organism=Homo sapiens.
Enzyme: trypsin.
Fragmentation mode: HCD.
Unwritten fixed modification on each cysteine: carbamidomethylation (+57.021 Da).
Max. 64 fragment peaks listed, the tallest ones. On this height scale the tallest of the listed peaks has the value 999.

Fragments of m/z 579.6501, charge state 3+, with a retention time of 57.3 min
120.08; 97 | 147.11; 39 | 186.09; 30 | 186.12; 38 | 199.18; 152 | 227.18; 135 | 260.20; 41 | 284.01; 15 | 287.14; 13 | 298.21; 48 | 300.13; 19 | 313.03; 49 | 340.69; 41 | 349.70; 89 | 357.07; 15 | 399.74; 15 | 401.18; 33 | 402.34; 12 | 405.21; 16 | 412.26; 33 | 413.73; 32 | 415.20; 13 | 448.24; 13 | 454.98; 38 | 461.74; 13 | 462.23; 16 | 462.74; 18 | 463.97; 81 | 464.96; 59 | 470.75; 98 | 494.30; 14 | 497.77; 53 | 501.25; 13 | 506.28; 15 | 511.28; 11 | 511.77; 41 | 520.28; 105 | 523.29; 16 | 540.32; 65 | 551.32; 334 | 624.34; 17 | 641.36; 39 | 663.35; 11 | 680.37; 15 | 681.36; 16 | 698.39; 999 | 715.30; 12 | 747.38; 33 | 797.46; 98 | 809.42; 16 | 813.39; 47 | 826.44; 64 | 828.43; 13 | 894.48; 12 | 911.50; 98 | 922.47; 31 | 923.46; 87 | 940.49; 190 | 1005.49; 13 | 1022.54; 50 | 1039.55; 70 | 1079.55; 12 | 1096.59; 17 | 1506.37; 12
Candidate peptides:
  LLANQTGQNVFGSFLK, secure, 99%
Modifications: none
Calculated monoisotopic mass: 1735.9257 Da
Precursor error: +1.6 ppm
Intensity explained: 83%
Neutral mass: 1735.928 Da
Residues whose order the peaks leave open: S13-F14
Peak annotations:
b7: 698.39
y5: 551.32
b9: 940.49
a2: 199.18
b2: 227.18
y9++: 520.28
y8: 911.50
y7: 797.46
Imm-F: 120.08
y6++: 349.70
b9-NH3: 923.46
b10: 1039.55
b5: 540.32
b8: 826.44
b10-NH3: 1022.54
b3: 298.21
y2: 260.20
y6-H2O++: 340.69
y9-NH3++: 511.77
b6: 641.36
y1: 147.11
y14-NH3++: 747.38
b4: 412.26
internal NQTG: 401.18
b9-H2O: 922.47
internal AN: 186.09
internal GQN: 300.13
y10: 1096.59
b6-NH3: 624.34
internal GSFL: 405.21
b8-NH3: 809.42
b5-NH3: 523.29
b7-NH3: 681.36
b7-H2O: 680.37
y4: 494.30
internal ANQT: 415.20
internal QTG: 287.14
y10-NH3: 1079.55
y8-NH3: 894.48
y12++: 663.35
y9-H2O++: 511.28